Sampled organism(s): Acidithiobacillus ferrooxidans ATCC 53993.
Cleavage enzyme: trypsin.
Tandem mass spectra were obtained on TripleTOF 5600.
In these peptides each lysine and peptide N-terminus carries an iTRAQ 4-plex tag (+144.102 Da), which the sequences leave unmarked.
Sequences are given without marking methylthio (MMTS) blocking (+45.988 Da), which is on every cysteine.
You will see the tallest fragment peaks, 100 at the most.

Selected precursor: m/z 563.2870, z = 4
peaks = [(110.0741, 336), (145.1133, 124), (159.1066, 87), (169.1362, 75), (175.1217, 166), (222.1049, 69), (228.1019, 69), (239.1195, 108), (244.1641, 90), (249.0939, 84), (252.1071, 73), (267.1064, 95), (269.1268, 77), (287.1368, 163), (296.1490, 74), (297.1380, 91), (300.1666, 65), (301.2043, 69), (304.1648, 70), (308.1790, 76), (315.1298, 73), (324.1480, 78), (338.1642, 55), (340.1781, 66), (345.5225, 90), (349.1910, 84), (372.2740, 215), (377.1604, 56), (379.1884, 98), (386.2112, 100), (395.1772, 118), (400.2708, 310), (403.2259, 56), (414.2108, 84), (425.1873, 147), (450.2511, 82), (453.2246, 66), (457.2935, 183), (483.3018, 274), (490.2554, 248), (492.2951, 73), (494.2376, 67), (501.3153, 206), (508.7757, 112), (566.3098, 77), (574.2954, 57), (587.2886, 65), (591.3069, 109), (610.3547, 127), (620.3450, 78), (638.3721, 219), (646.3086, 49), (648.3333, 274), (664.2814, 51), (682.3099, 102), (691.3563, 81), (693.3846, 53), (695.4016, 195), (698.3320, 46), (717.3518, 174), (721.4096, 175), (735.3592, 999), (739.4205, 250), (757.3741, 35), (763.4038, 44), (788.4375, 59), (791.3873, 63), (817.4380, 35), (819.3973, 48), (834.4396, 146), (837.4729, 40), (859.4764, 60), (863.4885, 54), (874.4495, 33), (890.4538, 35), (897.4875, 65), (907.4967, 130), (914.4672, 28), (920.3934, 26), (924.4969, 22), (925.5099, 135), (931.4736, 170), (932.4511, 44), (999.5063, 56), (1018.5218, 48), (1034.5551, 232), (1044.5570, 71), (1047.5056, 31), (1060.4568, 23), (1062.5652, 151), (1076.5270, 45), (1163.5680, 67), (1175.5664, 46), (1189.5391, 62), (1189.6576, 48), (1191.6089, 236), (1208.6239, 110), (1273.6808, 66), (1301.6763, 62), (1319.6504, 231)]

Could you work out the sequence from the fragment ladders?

The precursor at m/z 563.2870, charge 4+, has a neutral mass of 2249.119 Da.

y series (read from the C-terminus; start 19.018, water plus a proton):
y1 175.1217: +156.1039 = R
y2 304.1648: +129.0431 = E
y3 403.2259: +99.0611 = V
y4 490.2554: +87.0295 = S
y5 591.3069: +101.0515 = T
y6 648.3333: +57.0264 = G
y7 735.3592: +87.0259 = S
y8 834.4396: +99.0804 = V
y9 931.4736: +97.0340 = P
Intact peptide (MH+) less the final y ion: 1318.65 = a gap of unknown composition

Start at 1.007 (a proton) and follow the b series from the N-terminus:
b ion 301.2043: +300.1970 = a gap that could be R, or G + V, after taking off the terminal +144.10
b ion 400.2708: +99.0665 = V
b ion 501.3153: +101.0445 = T
b ion 638.3721: +137.0568 = H
b ion 739.4205: +101.0484 = T
b ion 925.5099: +186.0894 = W
b ion 1062.5652: +137.0553 = H
b ion 1191.6089: +129.0437 = E
b ion 1319.6504: +128.0415 = Q

From these steps alone: {300.1970}VTHTWHEQPVSGTSVER.

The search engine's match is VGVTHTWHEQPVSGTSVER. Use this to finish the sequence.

The gap of 300.1970 is (+144.10)-VG, calculated 300.192.
Whole peptide: calculated 2249.131 Da, measured 2249.119.

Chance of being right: 0.99
Explained peaks: 175.1217 [y1]; 304.1648 [y2]; 403.2259 [y3]; 490.2554 [y4]; 591.3069 [y5]; 648.3333 [y6]; 735.3592 [y7]; 834.4396 [y8]; 931.4736 [y9]; 301.2043 [b2]; 400.2708 [b3]; 501.3153 [b4]; 638.3721 [b5]; 739.4205 [b6]; 925.5099 [b7]; 1062.5652 [b8]; 1191.6089 [b9]; 1319.6504 [b10]; 287.1368 [y2-NH3]; 717.3518 [y7-H2O]; 914.4672 [y9-NH3]; 483.3018 [b4-H2O]; 721.4096 [b6-H2O]; 907.4967 [b7-H2O]; 1044.5570 [b8-H2O]; 587.2886 [b9-H2O 2+]; 1301.6763 [b10-H2O]; 372.2740 [a3]; 296.1490 [WH-CO internal]; 324.1480 [WH internal]; 110.0741 [Imm-H]